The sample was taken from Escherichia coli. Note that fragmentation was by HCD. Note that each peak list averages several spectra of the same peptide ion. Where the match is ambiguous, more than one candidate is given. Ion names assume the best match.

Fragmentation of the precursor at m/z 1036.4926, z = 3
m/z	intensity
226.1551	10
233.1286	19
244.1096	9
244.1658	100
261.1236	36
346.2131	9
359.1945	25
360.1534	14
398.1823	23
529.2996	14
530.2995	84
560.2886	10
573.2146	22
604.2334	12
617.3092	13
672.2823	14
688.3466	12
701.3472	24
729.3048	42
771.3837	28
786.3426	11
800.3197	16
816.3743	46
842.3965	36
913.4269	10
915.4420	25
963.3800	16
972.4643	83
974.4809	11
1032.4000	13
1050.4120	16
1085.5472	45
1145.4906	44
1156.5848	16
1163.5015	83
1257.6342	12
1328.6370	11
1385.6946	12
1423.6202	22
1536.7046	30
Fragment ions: 244.1658 y2 | 359.1945 y3 | 529.2996 y5 | 701.3472 y7 | 816.3743 y8 | 915.4420 y9 | 972.4643 y10 | 1085.5472 y11 | 1156.5848 y12 | 1257.6342 y13 | 1385.6946 y15 | 360.1534 b3 | 800.3197 b7 | 963.3800 b8 | 1050.4120 b9 | 1163.5015 b10 | 1423.6202 b12 | 1536.7046 b13 | 226.1551 y2-H2O | 1032.4000 b9-H2O | 1145.4906 b10-H2O | 233.1286 int(PY-CO) | 244.1096 int(WG) | 261.1236 int(PY) | 560.2886 int(PYIW) | 604.2334 int(PNNDY) | 617.3092 int(PYIWG) | 688.3466 int(PYIWGA)
Proposed peptide: PFDPNNDYSIPYIWGATAIGVN(deam)GDAVDPK [near certain, 99%]
Explained intensity: 72%
Source protein: Spermidine/putrescine-binding periplasmic protein (potD, P0AFK9)
Residues: 118-146